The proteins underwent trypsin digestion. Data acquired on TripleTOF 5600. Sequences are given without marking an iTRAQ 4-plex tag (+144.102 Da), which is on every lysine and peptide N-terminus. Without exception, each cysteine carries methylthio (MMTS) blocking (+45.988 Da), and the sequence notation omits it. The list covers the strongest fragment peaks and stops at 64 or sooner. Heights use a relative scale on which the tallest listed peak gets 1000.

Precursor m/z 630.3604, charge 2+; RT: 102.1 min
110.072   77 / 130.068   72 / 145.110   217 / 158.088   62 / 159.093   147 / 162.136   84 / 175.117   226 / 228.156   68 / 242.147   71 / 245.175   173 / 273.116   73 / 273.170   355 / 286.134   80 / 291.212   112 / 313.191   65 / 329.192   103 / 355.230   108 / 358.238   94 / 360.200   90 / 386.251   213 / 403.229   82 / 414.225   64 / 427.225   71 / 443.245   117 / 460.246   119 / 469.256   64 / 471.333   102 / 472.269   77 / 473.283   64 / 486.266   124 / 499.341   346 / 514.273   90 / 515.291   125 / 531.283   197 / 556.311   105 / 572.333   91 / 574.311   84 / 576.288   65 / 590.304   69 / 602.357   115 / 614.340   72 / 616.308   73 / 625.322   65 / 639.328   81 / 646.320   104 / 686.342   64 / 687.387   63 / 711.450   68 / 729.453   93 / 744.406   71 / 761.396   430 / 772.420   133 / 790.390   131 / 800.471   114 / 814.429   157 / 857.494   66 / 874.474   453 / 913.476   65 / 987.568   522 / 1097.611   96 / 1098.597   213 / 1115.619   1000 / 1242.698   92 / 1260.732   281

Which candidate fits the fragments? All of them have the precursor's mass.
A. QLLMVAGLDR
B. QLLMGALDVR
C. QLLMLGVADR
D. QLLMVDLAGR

A. Matching the b and y ions to the spectrum gives 13 for A, 8 for B, 9 for C and 9 for D.

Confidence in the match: secure, 99%
Assigned peaks: 987.568 is y9; 874.474 is y8; 761.396 is y7; 273.170 is b1; 499.341 is b3; 175.117 is y1; 145.110 is whole tag; 386.251 is b2; 531.283 is y5; 245.175 is a1; 460.246 is y4; 800.471 is b6; 471.333 is a3; 729.453 is b5; 403.229 is y3; 273.116 is y2-NH3; 857.494 is b7